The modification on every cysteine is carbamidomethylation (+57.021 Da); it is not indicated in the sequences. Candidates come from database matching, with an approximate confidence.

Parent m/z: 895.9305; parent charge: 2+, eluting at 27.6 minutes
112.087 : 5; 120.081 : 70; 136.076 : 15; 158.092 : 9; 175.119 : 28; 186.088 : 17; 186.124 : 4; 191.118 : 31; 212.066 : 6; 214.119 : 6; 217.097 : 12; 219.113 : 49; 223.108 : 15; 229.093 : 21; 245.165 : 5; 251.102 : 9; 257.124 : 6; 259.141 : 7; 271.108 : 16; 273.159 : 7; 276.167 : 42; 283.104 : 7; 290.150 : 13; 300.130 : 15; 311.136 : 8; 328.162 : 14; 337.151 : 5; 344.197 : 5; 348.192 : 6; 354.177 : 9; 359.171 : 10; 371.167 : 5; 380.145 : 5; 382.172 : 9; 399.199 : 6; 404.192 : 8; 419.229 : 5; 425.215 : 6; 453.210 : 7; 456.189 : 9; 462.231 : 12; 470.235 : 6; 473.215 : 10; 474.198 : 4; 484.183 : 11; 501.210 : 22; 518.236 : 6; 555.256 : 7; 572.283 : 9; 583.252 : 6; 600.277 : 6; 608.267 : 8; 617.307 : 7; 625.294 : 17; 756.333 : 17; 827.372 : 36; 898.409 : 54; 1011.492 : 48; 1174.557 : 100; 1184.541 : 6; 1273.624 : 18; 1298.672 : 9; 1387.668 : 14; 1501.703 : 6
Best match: FAANNVYLAAMYGETR 99%
PTMs: none | Elemental formula: C80H119N21O24S | Monoisotopic mass: 1789.8458 Da | Precursor mass error: +0.4 ppm | Backbone bonds with an ion: 13 of 15 | Stretches of unproven order: F1-A2, G13-E14
Fragment ions:
112.087 : 5 "imm(R-NH3)"; 120.081 : 70 "imm(F)"; 136.076 : 15 "imm(Y)"; 158.092 : 9 "y1-NH3"; 175.119 : 28 "y1"; 186.088 : 17 "internal AN"; 186.124 : 4 "internal NV-CO"; 191.118 : 31 "a2"; 212.066 : 6 "n/a"; 214.119 : 6 "internal NV"; 217.097 : 12 "n/a"; 219.113 : 49 "b2"; 223.108 : 15 "n/a"; 229.093 : 21 "internal NN"; 245.165 : 5 "n/a"; 251.102 : 9 "n/a"; 257.124 : 6 "internal AAN"; 259.141 : 7 "y2-NH3"; 271.108 : 16 "n/a"; 273.159 : 7 "n/a"; 276.167 : 42 "y2"; 283.104 : 7 "n/a"; 290.150 : 13 "b3"; 300.130 : 15 "internal ANN"; 311.136 : 8 "n/a"; 328.162 : 14 "internal NNV"; 337.151 : 5 "n/a"; 344.197 : 5 "n/a"; 348.192 : 6 "internal YLA"; 354.177 : 9 "n/a"; 359.171 : 10 "n/a"; 371.167 : 5 "internal AANN"; 380.145 : 5 "n/a"; 382.172 : 9 "n/a"; 399.199 : 6 "internal ANNV"; 404.192 : 8 "b4"; 419.229 : 5 "internal YLAA"; 425.215 : 6 "n/a"; 453.210 : 7 "n/a"; 456.189 : 9 "n/a"; 462.231 : 12 "y4"; 470.235 : 6 "n/a"; 473.215 : 10 "n/a"; 474.198 : 4 "n/a"; 484.183 : 11 "n/a"; 501.210 : 22 "b5-NH3"; 518.236 : 6 "b5"; 555.256 : 7 "n/a"; 572.283 : 9 "n/a"; 583.252 : 6 "n/a"; 600.277 : 6 "b6-NH3"; 608.267 : 8 "y5-NH3"; 617.307 : 7 "b6"; 625.294 : 17 "y5"; 756.333 : 17 "y6"; 827.372 : 36 "y7"; 898.409 : 54 "y8"; 1011.492 : 48 "y9"; 1174.557 : 100 "y10"; 1184.541 : 6 "n/a"; 1273.624 : 18 "y11"; 1298.672 : 9 "n/a"; 1387.668 : 14 "y12"; 1501.703 : 6 "y13"

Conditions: Protease for the digest: trypsin. MS/MS acquired on Q Exactive.